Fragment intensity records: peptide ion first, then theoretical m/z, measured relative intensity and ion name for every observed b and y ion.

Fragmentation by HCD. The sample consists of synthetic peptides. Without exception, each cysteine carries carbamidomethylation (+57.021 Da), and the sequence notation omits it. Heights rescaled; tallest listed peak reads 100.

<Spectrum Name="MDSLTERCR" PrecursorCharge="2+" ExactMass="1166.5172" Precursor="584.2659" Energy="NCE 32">
<peak_list>
  <Peak moz="175.119" y="6" label="y1"/>
  <Peak moz="247.075" y="7" label="b2"/>
  <Peak moz="334.107" y="6" label="b3"/>
  <Peak moz="335.150" y="3" label="y2"/>
  <Peak moz="361.174" y="2" label="y5 2+"/>
  <Peak moz="417.716" y="2" label="y6 2+"/>
  <Peak moz="461.232" y="100" label="y7 2+"/>
  <Peak moz="491.251" y="3" label="y3"/>
  <Peak moz="518.746" y="4" label="y8 2+"/>
  <Peak moz="620.293" y="1" label="y4"/>
  <Peak moz="721.341" y="2" label="y5"/>
  <Peak moz="833.382" y="1" label="b7"/>
  <Peak moz="921.457" y="1" label="y7"/>
  <Peak moz="993.413" y="3" label="b8"/>
</peak_list>
</Spectrum>

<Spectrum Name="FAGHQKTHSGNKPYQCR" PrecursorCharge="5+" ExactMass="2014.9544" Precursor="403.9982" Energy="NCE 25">
<peak_list>
  <Peak moz="175.119" y="6" label="y1"/>
  <Peak moz="219.113" y="10" label="b2"/>
  <Peak moz="362.166" y="71" label="y5 2+"/>
  <Peak moz="370.510" y="10" label="y9 3+"/>
  <Peak moz="416.196" y="33" label="y10 3+"/>
  <Peak moz="449.879" y="12" label="y11 3+"/>
  <Peak moz="463.208" y="39" label="y3"/>
  <Peak moz="483.235" y="12" label="y7 2+"/>
  <Peak moz="492.577" y="24" label="y12 3+"/>
  <Peak moz="511.745" y="23" label="y8 2+"/>
  <Peak moz="535.263" y="42" label="y13 3+"/>
  <Peak moz="555.261" y="100" label="y9 2+"/>
  <Peak moz="580.950" y="20" label="y14 3+"/>
  <Peak moz="623.791" y="22" label="y10 2+"/>
  <Peak moz="626.271" y="23" label="y4"/>
  <Peak moz="674.315" y="14" label="y11 2+"/>
  <Peak moz="723.324" y="60" label="y5"/>
</peak_list>
</Spectrum>

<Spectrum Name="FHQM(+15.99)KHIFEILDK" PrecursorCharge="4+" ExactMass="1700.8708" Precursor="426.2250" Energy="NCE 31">
<peak_list>
  <Peak moz="147.113" y="100" label="y1"/>
  <Peak moz="188.116" y="6" label="y3 2+"/>
  <Peak moz="244.658" y="2" label="y4 2+"/>
  <Peak moz="262.140" y="93" label="y2"/>
  <Peak moz="285.135" y="60" label="b2"/>
  <Peak moz="375.224" y="95" label="y3"/>
  <Peak moz="382.713" y="3" label="y6 2+"/>
  <Peak moz="405.531" y="5" label="b9 3+"/>
  <Peak moz="413.193" y="28" label="b3"/>
  <Peak moz="413.195" y="28" label="b6 2+"/>
  <Peak moz="443.225" y="3" label="b10 3+"/>
  <Peak moz="469.737" y="30" label="b7 2+"/>
  <Peak moz="488.308" y="26" label="y4"/>
  <Peak moz="507.785" y="3" label="y8 2+"/>
  <Peak moz="518.941" y="5" label="y12 3+"/>
  <Peak moz="543.271" y="18" label="b8 2+"/>
  <Peak moz="560.229" y="3" label="b4"/>
  <Peak moz="607.792" y="44" label="b9 2+"/>
  <Peak moz="617.350" y="15" label="y5"/>
  <Peak moz="664.334" y="10" label="b10 2+"/>
  <Peak moz="688.324" y="5" label="b5"/>
  <Peak moz="709.379" y="2" label="y11 2+"/>
  <Peak moz="764.419" y="8" label="y6"/>
</peak_list>
</Spectrum>

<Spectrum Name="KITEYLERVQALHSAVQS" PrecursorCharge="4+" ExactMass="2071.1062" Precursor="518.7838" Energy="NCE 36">
<peak_list>
  <Peak moz="106.050" y="100" label="y1"/>
  <Peak moz="234.108" y="3" label="y2"/>
  <Peak moz="242.186" y="14" label="b2"/>
  <Peak moz="343.234" y="2" label="b3"/>
  <Peak moz="439.237" y="3" label="b7 2+"/>
  <Peak moz="472.277" y="6" label="b4"/>
  <Peak moz="527.963" y="48" label="b13 3+"/>
  <Peak moz="556.974" y="83" label="b14 3+"/>
  <Peak moz="566.822" y="3" label="b9 2+"/>
  <Peak moz="577.300" y="4" label="y15 3+"/>
  <Peak moz="580.653" y="61" label="b15 3+"/>
  <Peak moz="613.676" y="14" label="b16 3+"/>
  <Peak moz="630.851" y="5" label="b10 2+"/>
  <Peak moz="635.340" y="8" label="b5"/>
  <Peak moz="648.678" y="6" label="y17 3+"/>
  <Peak moz="666.370" y="17" label="b11 2+"/>
  <Peak moz="722.912" y="32" label="b12 2+"/>
  <Peak moz="741.389" y="15" label="y7"/>
  <Peak moz="748.424" y="3" label="b6"/>
  <Peak moz="791.441" y="11" label="b13 2+"/>
  <Peak moz="834.957" y="6" label="b14 2+"/>
  <Peak moz="870.476" y="12" label="b15 2+"/>
  <Peak moz="920.010" y="6" label="b16 2+"/>
</peak_list>
</Spectrum>

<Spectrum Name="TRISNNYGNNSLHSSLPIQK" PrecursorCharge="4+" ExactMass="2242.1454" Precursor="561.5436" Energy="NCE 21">
<peak_list>
  <Peak moz="147.113" y="2" label="y1"/>
  <Peak moz="243.158" y="2" label="y4 2+"/>
  <Peak moz="258.156" y="1" label="b2"/>
  <Peak moz="275.171" y="1" label="y2"/>
  <Peak moz="286.661" y="1" label="b5 2+"/>
  <Peak moz="343.683" y="12" label="b6 2+"/>
  <Peak moz="371.240" y="1" label="b3"/>
  <Peak moz="425.214" y="13" label="b7 2+"/>
  <Peak moz="446.577" y="1" label="y12 3+"/>
  <Peak moz="453.725" y="2" label="b8 2+"/>
  <Peak moz="455.261" y="1" label="y8 2+"/>
  <Peak moz="458.272" y="2" label="b4"/>
  <Peak moz="465.584" y="2" label="y13 3+"/>
  <Peak moz="485.308" y="5" label="y4"/>
  <Peak moz="511.803" y="1" label="y9 2+"/>
  <Peak moz="519.939" y="7" label="y14 3+"/>
  <Peak moz="555.319" y="4" label="y10 2+"/>
  <Peak moz="572.315" y="6" label="b5"/>
  <Peak moz="598.392" y="1" label="y5"/>
  <Peak moz="612.341" y="9" label="y11 2+"/>
  <Peak moz="657.001" y="1" label="b18 3+"/>
  <Peak moz="669.362" y="16" label="y12 2+"/>
  <Peak moz="686.358" y="30" label="b6"/>
  <Peak moz="697.873" y="100" label="y13 2+"/>
  <Peak moz="772.456" y="1" label="y7"/>
  <Peak moz="779.405" y="11" label="y14 2+"/>
  <Peak moz="836.426" y="1" label="y15 2+"/>
  <Peak moz="849.421" y="1" label="b7"/>
  <Peak moz="906.443" y="1" label="b8"/>
</peak_list>
</Spectrum>

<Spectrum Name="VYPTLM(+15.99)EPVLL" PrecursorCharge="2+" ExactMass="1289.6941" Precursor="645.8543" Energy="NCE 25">
<peak_list>
  <Peak moz="132.102" y="28" label="y1"/>
  <Peak moz="245.186" y="74" label="y2"/>
  <Peak moz="263.139" y="24" label="b2"/>
  <Peak moz="441.307" y="12" label="y4"/>
  <Peak moz="570.350" y="10" label="y5"/>
  <Peak moz="574.324" y="3" label="b5"/>
  <Peak moz="721.359" y="15" label="b6"/>
  <Peak moz="850.401" y="31" label="b7"/>
  <Peak moz="947.454" y="7" label="b8"/>
  <Peak moz="1028.570" y="19" label="y9"/>
  <Peak moz="1046.523" y="100" label="b9"/>
  <Peak moz="1159.607" y="27" label="b10"/>
</peak_list>
</Spectrum>

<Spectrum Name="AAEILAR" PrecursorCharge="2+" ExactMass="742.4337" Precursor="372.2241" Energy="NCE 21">
<peak_list>
  <Peak moz="143.081" y="54" label="b2"/>
  <Peak moz="175.119" y="8" label="y1"/>
  <Peak moz="236.666" y="1" label="y4 2+"/>
  <Peak moz="246.156" y="24" label="y2"/>
  <Peak moz="272.124" y="25" label="b3"/>
  <Peak moz="301.187" y="3" label="y5 2+"/>
  <Peak moz="336.706" y="7" label="y6 2+"/>
  <Peak moz="359.240" y="47" label="y3"/>
  <Peak moz="385.208" y="6" label="b4"/>
  <Peak moz="472.324" y="56" label="y4"/>
  <Peak moz="498.292" y="1" label="b5"/>
  <Peak moz="601.367" y="100" label="y5"/>
  <Peak moz="672.404" y="14" label="y6"/>
</peak_list>
</Spectrum>

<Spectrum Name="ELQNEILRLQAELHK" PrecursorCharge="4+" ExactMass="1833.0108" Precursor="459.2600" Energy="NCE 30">
<peak_list>
  <Peak moz="147.113" y="15" label="y1"/>
  <Peak moz="199.132" y="1" label="y3 2+"/>
  <Peak moz="243.134" y="2" label="b2"/>
  <Peak moz="284.172" y="10" label="y2"/>
  <Peak moz="299.171" y="2" label="y5 2+"/>
  <Peak moz="332.198" y="1" label="y8 3+"/>
  <Peak moz="363.201" y="1" label="y6 2+"/>
  <Peak moz="369.893" y="4" label="y9 3+"/>
  <Peak moz="371.193" y="1" label="b3"/>
  <Peak moz="397.256" y="8" label="y3"/>
  <Peak moz="407.587" y="3" label="y10 3+"/>
  <Peak moz="419.743" y="1" label="y7 2+"/>
  <Peak moz="485.235" y="3" label="b4"/>
  <Peak moz="488.616" y="2" label="y12 3+"/>
  <Peak moz="497.793" y="25" label="y8 2+"/>
  <Peak moz="526.298" y="8" label="y4"/>
  <Peak moz="531.302" y="1" label="y13 3+"/>
  <Peak moz="554.335" y="100" label="y9 2+"/>
  <Peak moz="597.336" y="11" label="y5"/>
  <Peak moz="610.877" y="42" label="y10 2+"/>
  <Peak moz="614.278" y="5" label="b5"/>
  <Peak moz="675.399" y="12" label="y11 2+"/>
  <Peak moz="725.394" y="3" label="y6"/>
  <Peak moz="732.420" y="5" label="y12 2+"/>
  <Peak moz="838.478" y="2" label="y7"/>
</peak_list>
</Spectrum>